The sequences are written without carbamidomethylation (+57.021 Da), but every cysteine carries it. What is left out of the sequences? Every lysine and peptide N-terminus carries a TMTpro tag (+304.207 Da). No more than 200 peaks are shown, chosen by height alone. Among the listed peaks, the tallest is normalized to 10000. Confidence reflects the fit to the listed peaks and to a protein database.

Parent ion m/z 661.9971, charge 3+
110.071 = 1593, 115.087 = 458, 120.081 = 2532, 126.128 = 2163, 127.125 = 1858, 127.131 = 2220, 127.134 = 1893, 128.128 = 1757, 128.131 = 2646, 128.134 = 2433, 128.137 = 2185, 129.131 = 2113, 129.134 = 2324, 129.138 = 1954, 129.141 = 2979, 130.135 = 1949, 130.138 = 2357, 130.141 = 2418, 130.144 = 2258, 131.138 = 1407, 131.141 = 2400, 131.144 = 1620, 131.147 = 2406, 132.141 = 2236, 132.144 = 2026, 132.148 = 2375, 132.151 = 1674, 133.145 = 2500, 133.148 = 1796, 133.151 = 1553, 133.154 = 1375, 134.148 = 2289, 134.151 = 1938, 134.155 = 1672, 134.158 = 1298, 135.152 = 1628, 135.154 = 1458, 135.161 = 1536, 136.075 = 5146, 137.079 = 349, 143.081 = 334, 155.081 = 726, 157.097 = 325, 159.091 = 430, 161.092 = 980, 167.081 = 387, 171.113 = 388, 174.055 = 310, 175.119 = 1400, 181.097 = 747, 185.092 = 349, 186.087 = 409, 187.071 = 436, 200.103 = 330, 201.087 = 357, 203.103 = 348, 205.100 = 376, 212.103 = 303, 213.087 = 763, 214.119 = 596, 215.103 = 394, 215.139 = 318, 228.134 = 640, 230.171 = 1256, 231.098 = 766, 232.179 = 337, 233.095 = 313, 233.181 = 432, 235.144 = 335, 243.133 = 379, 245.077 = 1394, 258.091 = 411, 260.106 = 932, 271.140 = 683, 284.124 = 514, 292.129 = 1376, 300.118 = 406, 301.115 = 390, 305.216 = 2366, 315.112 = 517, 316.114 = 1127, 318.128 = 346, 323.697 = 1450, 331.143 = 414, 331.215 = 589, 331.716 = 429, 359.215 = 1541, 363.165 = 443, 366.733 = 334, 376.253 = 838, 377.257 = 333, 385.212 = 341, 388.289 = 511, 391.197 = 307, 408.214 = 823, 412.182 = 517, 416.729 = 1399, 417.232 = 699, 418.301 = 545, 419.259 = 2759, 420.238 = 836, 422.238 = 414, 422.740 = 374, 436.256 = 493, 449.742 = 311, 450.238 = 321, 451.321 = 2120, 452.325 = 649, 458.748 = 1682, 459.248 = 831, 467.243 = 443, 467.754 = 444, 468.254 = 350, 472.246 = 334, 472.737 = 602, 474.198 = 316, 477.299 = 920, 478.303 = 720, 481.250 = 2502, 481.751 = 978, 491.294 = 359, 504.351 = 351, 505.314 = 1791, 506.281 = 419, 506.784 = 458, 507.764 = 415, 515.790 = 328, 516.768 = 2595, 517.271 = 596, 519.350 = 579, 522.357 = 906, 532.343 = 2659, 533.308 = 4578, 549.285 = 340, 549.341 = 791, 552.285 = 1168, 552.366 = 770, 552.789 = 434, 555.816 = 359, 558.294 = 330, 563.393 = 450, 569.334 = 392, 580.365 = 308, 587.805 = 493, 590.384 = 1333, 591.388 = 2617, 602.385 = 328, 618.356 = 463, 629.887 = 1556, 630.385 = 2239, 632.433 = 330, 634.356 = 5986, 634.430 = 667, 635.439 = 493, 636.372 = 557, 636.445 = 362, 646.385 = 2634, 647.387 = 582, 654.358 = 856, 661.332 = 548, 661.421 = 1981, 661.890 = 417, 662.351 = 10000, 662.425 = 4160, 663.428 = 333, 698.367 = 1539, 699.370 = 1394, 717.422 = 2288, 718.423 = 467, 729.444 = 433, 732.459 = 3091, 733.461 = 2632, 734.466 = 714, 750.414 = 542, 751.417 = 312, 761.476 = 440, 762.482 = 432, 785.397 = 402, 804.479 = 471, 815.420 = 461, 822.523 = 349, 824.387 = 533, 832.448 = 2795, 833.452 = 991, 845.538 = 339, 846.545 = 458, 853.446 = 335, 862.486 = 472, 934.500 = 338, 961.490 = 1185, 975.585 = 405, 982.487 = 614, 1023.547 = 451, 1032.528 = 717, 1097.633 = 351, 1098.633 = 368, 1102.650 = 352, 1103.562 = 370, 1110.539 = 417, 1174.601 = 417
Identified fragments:
161.092  y2 +AA
419.259  b1 +N
532.343  b2 +I
646.385  b3 +N
717.422  b4 +A
832.448  b5 +D
961.490  b6 +E
1032.528  b7 +A
1103.562  b8 +A
1174.601  b9 +A
143.081  y2-H2O
271.140  y3-H2O
815.420  b5-NH3
504.351  a2
214.119  AAA internal
228.134  GAV internal
260.106  AMG internal
301.115  NAD internal
316.114  ADE internal
331.143  AAMG internal
363.165  YQA internal
391.197  VYQ internal
136.075  imm. Y
305.216  tag ion
126.128  reporter
127.125  reporter
127.131  reporter
127.134  reporter
128.128  reporter
128.131  reporter
128.134  reporter
128.137  reporter
129.131  reporter
129.134  reporter
129.138  reporter
129.141  reporter
130.135  reporter
130.138  reporter
130.141  reporter
130.144  reporter
131.138  reporter
131.141  reporter
131.144  reporter
131.147  reporter
132.141  reporter
132.144  reporter
132.148  reporter
132.151  reporter
133.145  reporter
133.148  reporter
133.151  reporter
133.154  reporter
134.148  reporter
134.151  reporter
134.155  reporter
134.158  reporter
135.152  reporter
135.154  reporter
135.161  reporter
137.079  imm. Y isotope
647.387  b3 isotope
718.423  b4 isotope
833.452  b5 isotope
First choice: NINADEAAAMGAVYQAA
Assignment confidence: 99%
Competing matches: nothing close
PTMs: only the fixed ones | Calculated monoisotopic mass: 1982.9692 Da | Mass error: +0.1 ppm | Intensity explained: 46% | Protein match: Hypoxia up-regulated protein 1 (HYOU1, Q9Y4L1) | Residues: 408-424 | Organism: Homo sapiens | Neutral mass: 1982.969 Da | Termini: one end was not made by the enzyme | Order taken from the database: M10-Q15

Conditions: The origin of the sample is Homo sapiens. Experimental condition: material: cells. Digestion of the proteins employed trypsin. Fragmented by HCD.